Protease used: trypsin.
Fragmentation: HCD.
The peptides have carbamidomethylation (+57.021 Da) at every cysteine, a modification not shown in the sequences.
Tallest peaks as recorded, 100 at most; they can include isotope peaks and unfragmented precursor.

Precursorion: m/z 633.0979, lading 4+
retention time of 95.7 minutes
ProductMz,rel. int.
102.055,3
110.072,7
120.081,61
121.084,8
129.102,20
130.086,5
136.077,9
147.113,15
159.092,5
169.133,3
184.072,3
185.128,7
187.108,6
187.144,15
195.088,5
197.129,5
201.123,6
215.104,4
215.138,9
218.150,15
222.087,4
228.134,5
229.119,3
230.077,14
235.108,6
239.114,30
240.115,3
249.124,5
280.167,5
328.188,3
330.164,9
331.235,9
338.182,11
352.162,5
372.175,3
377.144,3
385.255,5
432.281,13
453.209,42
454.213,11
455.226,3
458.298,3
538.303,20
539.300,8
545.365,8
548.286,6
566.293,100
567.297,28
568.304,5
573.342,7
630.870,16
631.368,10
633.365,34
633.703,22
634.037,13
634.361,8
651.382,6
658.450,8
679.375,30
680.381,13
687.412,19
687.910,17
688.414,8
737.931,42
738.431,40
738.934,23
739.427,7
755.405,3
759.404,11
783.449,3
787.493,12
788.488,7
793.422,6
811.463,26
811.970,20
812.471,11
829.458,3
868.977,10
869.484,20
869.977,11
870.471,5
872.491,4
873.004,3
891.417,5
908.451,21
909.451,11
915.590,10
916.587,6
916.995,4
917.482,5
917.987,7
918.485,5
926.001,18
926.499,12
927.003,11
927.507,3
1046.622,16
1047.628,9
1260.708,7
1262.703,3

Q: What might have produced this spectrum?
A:
#1 THVDILNDFTLDVMKELITLAK (confidence 0.99)

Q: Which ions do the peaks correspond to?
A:
ion	m/z
b5+	566.293
immonium F	120.081
y13++	737.931
b4+	453.209
y13++ isotope	738.431
b2+	239.114
b6+	679.375
b5+ isotope	567.297
y14++	811.463
y13++ 2nd isotope	738.934
b8+	908.451
y15++ isotope	869.484
y1-H2O+	129.102
y14++ isotope	811.970
y12++	687.412
y16++	926.001
y12++ isotope	687.910
y11++	630.870
y9+	1046.622
y2+	218.150
internal TL-CO	187.144
y1+	147.113
internal ND	230.077
b6+ isotope	680.381
y4+	432.281
y16++ isotope	926.499
y7+	787.493
b8+ isotope	909.451
y16++ 2nd isotope	927.003
b4+ isotope	454.213
y14++ 2nd isotope	812.471
b3+	338.182
y8+	915.590
y15++	868.977
y11++ isotope	631.368
internal TL	215.138
y3+	331.235
y9+ isotope	1047.628
internal TLD	330.164
y12++ 2nd isotope	688.414
y6+	658.450
immonium F isotope	121.084
y5+	545.365
y16-NH3++ isotope	917.987
internal LA	185.128
immonium H	110.072
y8+ isotope	916.587
y2-NH3+	201.123
a6+	651.382
b5-H2O+	548.286
internal VD-CO	187.108
b7+	793.422
internal TL-H2O	197.129
b5+ 2nd isotope	568.304
y16-NH3++ 2nd isotope	918.485
y16-NH3++	917.482
b8-NH3+	891.417
y1-NH3+	130.086
internal LN	228.134
internal FT	249.124
internal HVD	352.162
internal VD	215.104
y16-H2O++	916.995
y8++	458.298
internal NDF	377.144
internal VDI	328.188
immonium E	102.055
internal DI	229.119
b2+ isotope	240.115
y16++ 3rd isotope	927.507